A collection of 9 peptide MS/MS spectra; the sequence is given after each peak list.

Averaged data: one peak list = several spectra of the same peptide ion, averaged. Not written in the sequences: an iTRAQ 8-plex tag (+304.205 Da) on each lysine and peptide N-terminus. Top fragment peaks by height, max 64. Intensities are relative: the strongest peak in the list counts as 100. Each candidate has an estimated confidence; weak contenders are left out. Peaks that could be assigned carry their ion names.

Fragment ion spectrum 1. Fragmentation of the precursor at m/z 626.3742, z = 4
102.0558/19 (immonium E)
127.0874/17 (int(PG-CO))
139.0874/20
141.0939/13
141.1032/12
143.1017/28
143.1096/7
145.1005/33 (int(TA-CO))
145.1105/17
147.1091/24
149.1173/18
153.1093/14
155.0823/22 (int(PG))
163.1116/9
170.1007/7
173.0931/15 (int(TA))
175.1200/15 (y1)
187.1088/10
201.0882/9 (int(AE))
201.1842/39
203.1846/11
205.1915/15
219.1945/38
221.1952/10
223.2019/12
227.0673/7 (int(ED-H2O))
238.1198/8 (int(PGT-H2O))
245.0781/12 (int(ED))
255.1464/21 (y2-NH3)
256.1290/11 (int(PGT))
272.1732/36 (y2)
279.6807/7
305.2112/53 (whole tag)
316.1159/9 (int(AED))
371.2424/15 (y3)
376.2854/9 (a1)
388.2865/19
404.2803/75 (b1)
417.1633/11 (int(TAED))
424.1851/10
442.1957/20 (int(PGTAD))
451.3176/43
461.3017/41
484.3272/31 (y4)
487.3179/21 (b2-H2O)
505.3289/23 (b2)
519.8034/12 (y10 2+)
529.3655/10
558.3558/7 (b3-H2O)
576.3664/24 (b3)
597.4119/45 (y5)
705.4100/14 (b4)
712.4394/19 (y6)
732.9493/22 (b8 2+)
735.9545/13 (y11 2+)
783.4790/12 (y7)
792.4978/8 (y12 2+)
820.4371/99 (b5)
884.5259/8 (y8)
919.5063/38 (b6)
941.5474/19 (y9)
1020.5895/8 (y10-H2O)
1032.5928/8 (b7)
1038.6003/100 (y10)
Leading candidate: VTAEDVLKPGTADILVPR
Confidence in the match: almost certain
Chemical formula: C98[13C]14H192N28[15N]2O33 | Bond coverage: 17 of 17

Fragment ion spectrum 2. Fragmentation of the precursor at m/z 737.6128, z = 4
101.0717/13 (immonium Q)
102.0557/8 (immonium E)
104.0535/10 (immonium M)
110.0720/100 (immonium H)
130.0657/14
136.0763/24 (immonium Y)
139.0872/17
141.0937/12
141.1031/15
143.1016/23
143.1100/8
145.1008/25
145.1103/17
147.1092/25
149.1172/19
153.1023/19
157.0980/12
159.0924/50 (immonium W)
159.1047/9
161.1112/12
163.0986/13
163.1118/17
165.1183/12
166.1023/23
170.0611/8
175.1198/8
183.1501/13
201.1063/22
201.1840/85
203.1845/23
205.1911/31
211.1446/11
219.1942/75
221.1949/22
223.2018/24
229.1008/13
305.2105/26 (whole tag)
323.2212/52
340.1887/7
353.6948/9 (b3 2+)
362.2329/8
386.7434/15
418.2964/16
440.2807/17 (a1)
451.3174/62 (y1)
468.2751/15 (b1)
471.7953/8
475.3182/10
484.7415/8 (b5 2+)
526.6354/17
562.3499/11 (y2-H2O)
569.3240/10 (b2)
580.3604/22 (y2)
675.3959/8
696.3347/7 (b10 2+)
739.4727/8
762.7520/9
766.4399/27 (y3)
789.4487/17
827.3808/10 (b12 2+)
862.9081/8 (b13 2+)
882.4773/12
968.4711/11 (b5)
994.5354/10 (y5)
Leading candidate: YTHFDAGTHGFN[+0.9840]AQTPMWEK
Confidence in the match: almost certain
Chemical formula: C120[13C]14H191N33[15N]2O38S | Bond coverage: 11 of 19

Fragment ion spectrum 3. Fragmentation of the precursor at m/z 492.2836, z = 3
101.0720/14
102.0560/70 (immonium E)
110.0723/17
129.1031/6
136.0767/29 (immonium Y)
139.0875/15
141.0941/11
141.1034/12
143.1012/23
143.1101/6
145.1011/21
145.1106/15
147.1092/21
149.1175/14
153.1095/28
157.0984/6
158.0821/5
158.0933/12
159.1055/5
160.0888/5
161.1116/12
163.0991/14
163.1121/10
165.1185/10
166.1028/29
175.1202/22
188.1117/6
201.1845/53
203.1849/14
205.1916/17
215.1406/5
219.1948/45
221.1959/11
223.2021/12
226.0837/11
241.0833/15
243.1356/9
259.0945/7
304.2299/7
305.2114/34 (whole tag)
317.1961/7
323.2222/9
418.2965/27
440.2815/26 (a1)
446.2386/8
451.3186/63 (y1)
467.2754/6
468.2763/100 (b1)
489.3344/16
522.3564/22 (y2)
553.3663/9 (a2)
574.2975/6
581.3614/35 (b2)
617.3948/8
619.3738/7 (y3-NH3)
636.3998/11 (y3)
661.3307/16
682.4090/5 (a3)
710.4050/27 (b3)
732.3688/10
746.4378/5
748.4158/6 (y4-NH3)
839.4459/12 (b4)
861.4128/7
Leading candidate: YLEENAK
Confidence in the match: almost certain
Chemical formula: C52[13C]14H107N15[15N]2O20 | Bond coverage: 6 of 6

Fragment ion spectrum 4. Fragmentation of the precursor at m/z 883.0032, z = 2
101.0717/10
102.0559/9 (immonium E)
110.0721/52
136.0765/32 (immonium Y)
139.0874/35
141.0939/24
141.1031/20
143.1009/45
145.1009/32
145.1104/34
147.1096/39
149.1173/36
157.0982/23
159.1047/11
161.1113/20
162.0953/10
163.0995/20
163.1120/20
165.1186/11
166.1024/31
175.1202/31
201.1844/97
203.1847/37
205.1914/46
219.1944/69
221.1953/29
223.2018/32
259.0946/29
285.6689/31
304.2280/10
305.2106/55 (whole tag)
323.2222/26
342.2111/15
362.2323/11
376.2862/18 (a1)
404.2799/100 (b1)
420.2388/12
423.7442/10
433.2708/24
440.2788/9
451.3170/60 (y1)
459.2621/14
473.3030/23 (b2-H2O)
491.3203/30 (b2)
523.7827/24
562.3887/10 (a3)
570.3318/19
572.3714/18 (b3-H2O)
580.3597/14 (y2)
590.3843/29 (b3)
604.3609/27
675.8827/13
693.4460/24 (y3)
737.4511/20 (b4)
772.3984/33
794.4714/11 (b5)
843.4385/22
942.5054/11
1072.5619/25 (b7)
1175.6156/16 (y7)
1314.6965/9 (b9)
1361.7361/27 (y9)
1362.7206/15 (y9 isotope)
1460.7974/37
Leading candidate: VSVFGYDLEK
Confidence in the match: almost certain
Chemical formula: C68[13C]14H129N17[15N]2O23 | Bond coverage: 8 of 9

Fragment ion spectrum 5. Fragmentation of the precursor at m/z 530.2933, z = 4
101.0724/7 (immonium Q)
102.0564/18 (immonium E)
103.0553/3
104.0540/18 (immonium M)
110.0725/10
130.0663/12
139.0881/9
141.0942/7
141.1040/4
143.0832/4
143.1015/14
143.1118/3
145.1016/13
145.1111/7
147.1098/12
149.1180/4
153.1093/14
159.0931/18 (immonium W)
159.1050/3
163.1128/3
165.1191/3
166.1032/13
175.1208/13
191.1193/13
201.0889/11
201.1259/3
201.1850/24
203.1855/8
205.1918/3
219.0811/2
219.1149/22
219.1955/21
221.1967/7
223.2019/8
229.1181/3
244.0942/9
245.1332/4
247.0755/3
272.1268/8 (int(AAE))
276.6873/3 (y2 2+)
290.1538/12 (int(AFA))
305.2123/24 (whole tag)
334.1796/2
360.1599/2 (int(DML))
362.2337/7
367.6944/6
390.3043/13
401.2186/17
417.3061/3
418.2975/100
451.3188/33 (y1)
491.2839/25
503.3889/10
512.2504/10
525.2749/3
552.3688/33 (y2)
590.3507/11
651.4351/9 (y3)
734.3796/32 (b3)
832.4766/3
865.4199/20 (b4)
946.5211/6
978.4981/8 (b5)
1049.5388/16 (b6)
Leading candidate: WQDMLAFAAEVTK
Confidence in the match: almost certain
Chemical formula: C83[13C]14H152N22[15N]2O26S | Bond coverage: 7 of 12

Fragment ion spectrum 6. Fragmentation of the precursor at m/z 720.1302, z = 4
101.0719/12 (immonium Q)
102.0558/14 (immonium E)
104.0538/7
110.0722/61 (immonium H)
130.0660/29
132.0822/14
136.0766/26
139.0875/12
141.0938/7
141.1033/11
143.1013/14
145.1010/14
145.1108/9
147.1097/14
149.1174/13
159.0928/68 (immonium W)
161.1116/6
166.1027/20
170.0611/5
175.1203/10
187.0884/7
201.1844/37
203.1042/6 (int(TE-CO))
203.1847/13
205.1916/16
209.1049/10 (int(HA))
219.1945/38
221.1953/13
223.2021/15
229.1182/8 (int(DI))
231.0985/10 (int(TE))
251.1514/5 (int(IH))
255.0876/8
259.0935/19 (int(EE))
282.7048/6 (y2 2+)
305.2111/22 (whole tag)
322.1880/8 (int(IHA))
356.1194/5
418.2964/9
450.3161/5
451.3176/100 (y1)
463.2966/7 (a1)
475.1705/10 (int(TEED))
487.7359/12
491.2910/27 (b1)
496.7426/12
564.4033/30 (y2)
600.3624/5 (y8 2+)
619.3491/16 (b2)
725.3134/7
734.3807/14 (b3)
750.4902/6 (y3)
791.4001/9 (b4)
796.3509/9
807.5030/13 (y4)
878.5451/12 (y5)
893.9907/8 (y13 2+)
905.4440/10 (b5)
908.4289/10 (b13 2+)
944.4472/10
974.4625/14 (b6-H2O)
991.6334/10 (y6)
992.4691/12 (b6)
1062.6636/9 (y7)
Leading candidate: WQDGNSVTEEDIHALAGWLK
Confidence in the match: almost certain
Chemical formula: C115[13C]14H197N33[15N]2O39 | Bond coverage: 15 of 19

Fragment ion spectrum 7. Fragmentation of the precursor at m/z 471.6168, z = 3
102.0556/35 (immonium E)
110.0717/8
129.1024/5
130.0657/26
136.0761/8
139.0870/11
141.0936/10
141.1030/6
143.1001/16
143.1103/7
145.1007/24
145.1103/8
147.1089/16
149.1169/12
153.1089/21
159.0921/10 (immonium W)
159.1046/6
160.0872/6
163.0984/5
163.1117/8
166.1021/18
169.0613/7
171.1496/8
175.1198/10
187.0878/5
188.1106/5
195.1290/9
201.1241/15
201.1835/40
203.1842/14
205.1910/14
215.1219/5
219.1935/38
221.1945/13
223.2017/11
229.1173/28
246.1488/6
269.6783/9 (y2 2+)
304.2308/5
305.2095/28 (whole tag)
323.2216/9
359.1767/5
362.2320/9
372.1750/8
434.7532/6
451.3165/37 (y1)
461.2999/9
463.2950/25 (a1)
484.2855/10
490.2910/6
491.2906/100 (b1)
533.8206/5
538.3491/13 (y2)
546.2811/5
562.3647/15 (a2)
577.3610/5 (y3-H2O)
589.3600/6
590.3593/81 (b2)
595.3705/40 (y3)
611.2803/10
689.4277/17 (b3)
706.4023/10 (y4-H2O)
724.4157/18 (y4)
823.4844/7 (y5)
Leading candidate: WVVEGSK
Confidence in the match: almost certain
Chemical formula: C51[13C]14H105N15[15N]2O17 | Bond coverage: 6 of 6

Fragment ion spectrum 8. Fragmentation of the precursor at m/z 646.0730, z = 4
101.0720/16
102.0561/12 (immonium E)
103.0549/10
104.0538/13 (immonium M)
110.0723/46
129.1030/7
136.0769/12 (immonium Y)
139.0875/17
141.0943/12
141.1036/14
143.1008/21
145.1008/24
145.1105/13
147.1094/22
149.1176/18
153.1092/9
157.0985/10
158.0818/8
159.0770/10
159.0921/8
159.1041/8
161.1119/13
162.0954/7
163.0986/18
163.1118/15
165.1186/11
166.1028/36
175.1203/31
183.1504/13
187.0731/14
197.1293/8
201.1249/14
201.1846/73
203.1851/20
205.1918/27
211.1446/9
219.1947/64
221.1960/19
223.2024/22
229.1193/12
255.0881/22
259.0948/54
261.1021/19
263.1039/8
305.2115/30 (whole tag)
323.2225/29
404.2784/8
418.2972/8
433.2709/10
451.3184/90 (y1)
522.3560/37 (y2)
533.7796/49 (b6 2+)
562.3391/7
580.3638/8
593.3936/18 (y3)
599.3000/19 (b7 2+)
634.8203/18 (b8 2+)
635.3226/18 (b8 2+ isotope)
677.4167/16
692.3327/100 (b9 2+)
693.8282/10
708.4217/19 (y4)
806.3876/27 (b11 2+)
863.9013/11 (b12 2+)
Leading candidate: YRPETDMADLDN[+0.9840]FDAAK
Confidence in the match: almost certain
Chemical formula: C98[13C]14H173N27[15N]2O38S | Bond coverage: 10 of 16

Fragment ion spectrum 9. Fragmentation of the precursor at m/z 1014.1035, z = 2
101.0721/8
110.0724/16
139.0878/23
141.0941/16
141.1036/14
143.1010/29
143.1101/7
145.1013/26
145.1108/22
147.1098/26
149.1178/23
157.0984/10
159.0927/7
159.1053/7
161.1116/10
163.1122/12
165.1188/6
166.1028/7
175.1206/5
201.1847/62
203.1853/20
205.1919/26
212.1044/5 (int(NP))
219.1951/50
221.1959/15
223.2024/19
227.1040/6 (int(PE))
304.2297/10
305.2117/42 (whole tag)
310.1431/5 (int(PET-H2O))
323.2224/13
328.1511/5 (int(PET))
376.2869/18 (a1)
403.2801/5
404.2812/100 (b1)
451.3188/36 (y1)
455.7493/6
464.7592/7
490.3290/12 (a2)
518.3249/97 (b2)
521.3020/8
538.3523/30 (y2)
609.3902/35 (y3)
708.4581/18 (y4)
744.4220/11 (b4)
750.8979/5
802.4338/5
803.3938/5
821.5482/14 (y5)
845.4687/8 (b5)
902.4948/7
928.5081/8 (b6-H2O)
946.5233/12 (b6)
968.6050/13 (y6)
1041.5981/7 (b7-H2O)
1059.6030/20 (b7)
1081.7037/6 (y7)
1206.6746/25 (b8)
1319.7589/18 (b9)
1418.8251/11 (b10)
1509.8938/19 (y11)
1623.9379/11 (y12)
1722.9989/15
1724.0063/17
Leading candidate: VNPETTLFLVASK
Confidence in the match: almost certain
Chemical formula: C79[13C]14H155N21[15N]2O26 | Bond coverage: 11 of 12

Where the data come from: The biological material was derived from Escherichia coli. Fragmented by HCD.